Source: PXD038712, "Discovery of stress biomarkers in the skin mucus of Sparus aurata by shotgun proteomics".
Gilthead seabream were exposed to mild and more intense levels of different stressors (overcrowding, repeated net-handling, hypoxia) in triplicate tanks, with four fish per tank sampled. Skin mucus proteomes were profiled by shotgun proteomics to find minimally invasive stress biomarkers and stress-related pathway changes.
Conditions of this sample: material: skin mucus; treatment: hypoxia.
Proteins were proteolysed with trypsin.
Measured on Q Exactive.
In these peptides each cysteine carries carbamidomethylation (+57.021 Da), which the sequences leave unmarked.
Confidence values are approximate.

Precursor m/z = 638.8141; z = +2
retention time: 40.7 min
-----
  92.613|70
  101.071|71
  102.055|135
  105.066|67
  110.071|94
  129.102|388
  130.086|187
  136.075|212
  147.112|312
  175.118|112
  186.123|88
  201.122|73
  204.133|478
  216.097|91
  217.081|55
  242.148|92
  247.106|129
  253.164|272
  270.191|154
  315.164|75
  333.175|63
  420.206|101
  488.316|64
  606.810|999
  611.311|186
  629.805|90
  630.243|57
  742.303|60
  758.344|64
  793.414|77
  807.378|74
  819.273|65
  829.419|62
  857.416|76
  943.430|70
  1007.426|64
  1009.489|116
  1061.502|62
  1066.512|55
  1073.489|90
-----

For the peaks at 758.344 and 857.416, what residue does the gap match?
The gap is 99.072, which matches valine (V), residue mass 99.068.

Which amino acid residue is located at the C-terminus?
K = lysine.

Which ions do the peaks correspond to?
147.112: y1 +K; 204.133: y2 +G; 333.175: y3 +E; 420.206: y4 +S; 1007.426: y9; 270.191: b2 +LR; 611.311: b5 +PED; 758.344: b6 +M[Oxidation]; 857.416: b7 +V; 1073.489: b9 +SE; 129.102: y1-H2O; 130.086: y1-NH3; 186.123: y2-H2O; 315.164: y3-H2O; 943.430: y9-CH4SO; 253.164: b2-NH3; 793.414: b7-CH4SO; 1009.489: b9-CH4SO; 1066.512: b10-CH4SO; 829.419: a7; 606.810: parent-CH4SO(2+); 629.805: parent-H2O(2+); 102.055: imm. E

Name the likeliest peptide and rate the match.
LRPEDM[Oxidation]VSEGK (99%)

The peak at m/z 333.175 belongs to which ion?
The signal at m/z 333.175 is annotated y3: the last 3 residues (EGK), charge 1+.

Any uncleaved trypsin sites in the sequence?
No missed sites.

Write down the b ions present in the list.
b2, b5, b6, b7 and b9.